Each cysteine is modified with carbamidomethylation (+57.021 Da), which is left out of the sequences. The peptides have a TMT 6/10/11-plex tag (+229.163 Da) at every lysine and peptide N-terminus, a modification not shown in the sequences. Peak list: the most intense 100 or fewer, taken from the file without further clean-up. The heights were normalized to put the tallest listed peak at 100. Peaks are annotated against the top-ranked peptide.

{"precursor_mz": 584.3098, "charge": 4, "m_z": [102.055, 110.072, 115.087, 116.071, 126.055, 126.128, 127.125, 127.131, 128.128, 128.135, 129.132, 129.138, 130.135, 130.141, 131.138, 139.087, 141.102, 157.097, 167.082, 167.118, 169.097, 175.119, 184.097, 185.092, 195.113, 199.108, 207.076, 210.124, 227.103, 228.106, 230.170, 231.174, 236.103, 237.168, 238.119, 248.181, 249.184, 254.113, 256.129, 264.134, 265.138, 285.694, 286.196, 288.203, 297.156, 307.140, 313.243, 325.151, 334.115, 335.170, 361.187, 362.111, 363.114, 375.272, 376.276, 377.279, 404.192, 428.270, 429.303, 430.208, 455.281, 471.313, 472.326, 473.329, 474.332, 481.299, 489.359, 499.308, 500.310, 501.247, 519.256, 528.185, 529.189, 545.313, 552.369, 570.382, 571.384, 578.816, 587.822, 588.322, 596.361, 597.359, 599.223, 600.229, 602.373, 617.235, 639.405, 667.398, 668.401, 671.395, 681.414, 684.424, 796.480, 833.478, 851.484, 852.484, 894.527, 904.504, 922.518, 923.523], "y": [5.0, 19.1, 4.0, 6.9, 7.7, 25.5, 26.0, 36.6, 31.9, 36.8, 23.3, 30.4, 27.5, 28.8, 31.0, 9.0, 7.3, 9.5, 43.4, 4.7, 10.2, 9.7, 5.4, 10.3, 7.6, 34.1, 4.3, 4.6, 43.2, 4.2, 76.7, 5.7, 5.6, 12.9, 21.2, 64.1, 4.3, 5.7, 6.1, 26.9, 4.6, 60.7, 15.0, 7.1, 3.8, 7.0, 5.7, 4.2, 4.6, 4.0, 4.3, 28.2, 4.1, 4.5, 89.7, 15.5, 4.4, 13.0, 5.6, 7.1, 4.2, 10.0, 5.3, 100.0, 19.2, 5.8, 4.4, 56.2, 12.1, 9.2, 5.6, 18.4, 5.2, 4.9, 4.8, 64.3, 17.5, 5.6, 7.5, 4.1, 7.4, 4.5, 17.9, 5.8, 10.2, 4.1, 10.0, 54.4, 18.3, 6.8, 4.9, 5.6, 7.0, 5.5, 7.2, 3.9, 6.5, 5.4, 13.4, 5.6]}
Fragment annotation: [(376.276, "y1 +K"), (473.329, "y2 +P"), (237.168, "y2(2+)"), (570.382, "y3 +P"), (285.694, "y3(2+)"), (796.480, "y5 +PE"), (428.270, "b2 +PT"), (499.308, "b3 +A"), (596.361, "b4 +P"), (667.398, "b5 +A"), (851.484, "b7 +PS"), (922.518, "b8 +A"), (552.369, "y3-18"), (681.414, "y4-18"), (481.299, "b3-18"), (833.478, "b7-18"), (904.504, "b8-18"), (471.313, "a3"), (639.405, "a5"), (894.527, "a8"), (141.102, "internal-AP-28"), (157.097, "internal-PS-28"), (167.082, "internal-PS-18"), (167.118, "internal-PP-28"), (169.097, "internal-AP"), (185.092, "internal-PS"), (195.113, "internal-PP"), (199.108, "internal-PE-28"), (227.103, "internal-PE"), (238.119, "internal-APS-18"), (256.129, "internal-APS"), (362.111, "internal-PPS[Phospho]"), (617.235, "internal-PSAPPS[Phospho]"), (102.055, "immonium E"), (230.170, "whole tag"), (126.128, "tag reporter"), (127.125, "tag reporter"), (127.131, "tag reporter"), (128.128, "tag reporter"), (128.135, "tag reporter"), (129.132, "tag reporter"), (129.138, "tag reporter"), (130.135, "tag reporter"), (130.141, "tag reporter"), (131.138, "tag reporter"), (228.106, "internal-PE iso1"), (231.174, "whole tag iso1"), (286.196, "y3(2+) iso1"), (363.114, "internal-PPS[Phospho] iso1"), (377.279, "y1 iso1"), (474.332, "y2 iso1"), (500.310, "b3 iso1"), (571.384, "y3 iso1"), (597.359, "b4 iso1"), (668.401, "b5 iso1"), (852.484, "b7 iso1"), (923.523, "b8 iso1")]
Possible peptides:
1. PTAPAPSAPPS[Phospho]PSAPEPPK - 80%
2. PTAPAPSAPPSPS[Phospho]APEPPK - 20%
Same sequence; the site is what is uncertain.
Source protein: Protein AF-17 (MLLT6, P55198); Position in protein: 372-390; Measured neutral mass: 2333.210 Da

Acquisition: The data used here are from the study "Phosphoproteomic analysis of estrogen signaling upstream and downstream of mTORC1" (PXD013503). Sampled organism(s): Homo sapiens. Sample conditions: strain: MCF-7; material: cells; mixed conditions: estrogen; estrogen plus rapamycin. Spectra from Q Exactive.